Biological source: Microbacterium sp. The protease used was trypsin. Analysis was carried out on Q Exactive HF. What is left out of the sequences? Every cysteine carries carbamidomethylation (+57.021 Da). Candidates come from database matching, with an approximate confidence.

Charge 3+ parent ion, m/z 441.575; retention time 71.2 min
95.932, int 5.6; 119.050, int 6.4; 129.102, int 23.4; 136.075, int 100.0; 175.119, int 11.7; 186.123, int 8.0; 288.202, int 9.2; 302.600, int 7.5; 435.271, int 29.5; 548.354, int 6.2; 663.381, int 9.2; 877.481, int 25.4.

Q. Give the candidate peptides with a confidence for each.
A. YPGKDVDIFLR
Probability correct: 0.99
Other contenders: none close

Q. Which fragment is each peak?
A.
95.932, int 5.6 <?>; 119.050, int 6.4 <?>; 129.102, int 23.4 <?>; 136.075, int 100.0 <Imm-Y>; 175.119, int 11.7 <y1>; 186.123, int 8.0 <int GK>; 288.202, int 9.2 <y2>; 302.600, int 7.5 <?>; 435.271, int 29.5 <y3>; 548.354, int 6.2 <y4>; 663.381, int 9.2 <y5>; 877.481, int 25.4 <y7>.

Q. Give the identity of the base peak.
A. The signal at m/z 136.075 is annotated Imm-Y: the immonium ion of tyrosine.

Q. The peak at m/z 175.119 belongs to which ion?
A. m/z 175.119 is labelled y1, which refers to the last residue (R), charge 1+.

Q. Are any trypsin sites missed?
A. Missed sites: 1, after K4.